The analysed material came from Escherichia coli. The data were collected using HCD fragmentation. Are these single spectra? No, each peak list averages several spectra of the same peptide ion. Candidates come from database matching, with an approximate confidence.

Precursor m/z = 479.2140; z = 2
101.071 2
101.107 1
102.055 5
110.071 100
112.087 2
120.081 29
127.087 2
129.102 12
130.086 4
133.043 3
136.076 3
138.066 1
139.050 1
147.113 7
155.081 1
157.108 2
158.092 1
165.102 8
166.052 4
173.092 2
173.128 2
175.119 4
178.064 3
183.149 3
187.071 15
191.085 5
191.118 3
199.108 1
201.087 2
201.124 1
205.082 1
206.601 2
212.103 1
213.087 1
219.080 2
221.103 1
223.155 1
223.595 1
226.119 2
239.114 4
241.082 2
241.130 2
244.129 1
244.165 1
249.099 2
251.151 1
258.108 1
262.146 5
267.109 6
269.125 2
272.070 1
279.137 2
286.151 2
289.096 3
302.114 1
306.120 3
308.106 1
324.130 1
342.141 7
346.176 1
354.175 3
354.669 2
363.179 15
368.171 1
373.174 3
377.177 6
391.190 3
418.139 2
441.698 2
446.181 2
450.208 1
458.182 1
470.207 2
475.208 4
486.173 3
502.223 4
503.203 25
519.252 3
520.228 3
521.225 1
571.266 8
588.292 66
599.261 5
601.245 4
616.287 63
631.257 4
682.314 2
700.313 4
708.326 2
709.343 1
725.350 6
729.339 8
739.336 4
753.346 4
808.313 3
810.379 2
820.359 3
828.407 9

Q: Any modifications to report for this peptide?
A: Yes, this peptide has carbamidomethylation on C3.

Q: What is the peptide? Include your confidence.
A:
1. REC[Carbamidomethyl]GLHEG - very high, 99%

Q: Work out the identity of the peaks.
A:
y2: 205.082
y3: 342.141
b2: 286.151
b3: 446.181
b4: 503.203
b5: 616.287
b6: 753.346
b6++: 377.177
b7++: 441.698
y2-H2O: 187.071
y3-H2O: 324.130
b2-NH3: 269.125
b4-NH3: 486.173
b5-NH3: 599.261
b6-H2O++: 368.171
a4: 475.208
a5: 588.292
a6: 725.350
precursor-H2O++: 470.207
internal LH-CO: 223.155
internal HE-CO: 239.114
internal HE-H2O: 249.099
internal LH: 251.151
internal HE: 267.109
imm E: 102.055
imm H: 110.071
imm R-NH3: 112.087
imm C(cam): 133.043

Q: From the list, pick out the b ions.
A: b2, b3, b4, b5, b6 and b7.